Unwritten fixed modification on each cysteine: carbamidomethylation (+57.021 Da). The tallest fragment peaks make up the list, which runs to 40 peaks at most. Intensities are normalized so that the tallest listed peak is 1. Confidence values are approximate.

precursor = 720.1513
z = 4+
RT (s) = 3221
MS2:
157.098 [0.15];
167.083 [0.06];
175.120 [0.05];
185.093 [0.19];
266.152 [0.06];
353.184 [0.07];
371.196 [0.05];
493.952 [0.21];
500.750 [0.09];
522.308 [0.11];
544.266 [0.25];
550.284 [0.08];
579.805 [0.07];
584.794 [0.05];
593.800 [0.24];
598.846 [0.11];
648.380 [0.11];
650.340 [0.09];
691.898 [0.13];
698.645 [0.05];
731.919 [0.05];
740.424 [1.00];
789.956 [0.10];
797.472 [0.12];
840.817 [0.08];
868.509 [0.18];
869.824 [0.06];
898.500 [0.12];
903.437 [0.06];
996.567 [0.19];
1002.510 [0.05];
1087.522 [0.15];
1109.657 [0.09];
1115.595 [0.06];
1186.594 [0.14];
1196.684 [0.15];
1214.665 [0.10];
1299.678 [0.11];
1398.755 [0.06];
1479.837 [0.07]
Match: SPSSFNRPVDVLVPSVSLQAFKSFLR, 99%
Elemental formula: C132H209N35O37
Precursor error: +7.4 ppm
Species: Homo sapiens
Precursor neutral mass: 2876.576 Da
What each peak is:
- 157.098: a_2
- 167.083: b_2-H2O
- 175.120: y_1
- 185.093: b_2
- 371.196: int PSVS
- 493.952: y_13³⁺
- 522.308: y_4
- 544.266: b_10²⁺
- 584.794: b_11-H2O²⁺
- 593.800: b_11²⁺
- 598.846: y_10²⁺
- 648.380: y_11²⁺
- 650.340: b_12²⁺
- 691.898: y_12²⁺
- 731.919: y_13-NH3²⁺
- 740.424: y_13²⁺
- 789.956: y_14²⁺
- 797.472: y_6
- 868.509: y_7
- 898.500: y_24³⁺
- 996.567: y_8
- 1087.522: b_10
- 1109.657: y_9
- 1186.594: b_11
- 1196.684: y_10
- 1299.678: b_12
- 1398.755: b_13
- 1479.837: y_13

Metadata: Sample from Homo sapiens. Digestion: trypsin. How were the ions fragmented? By HCD.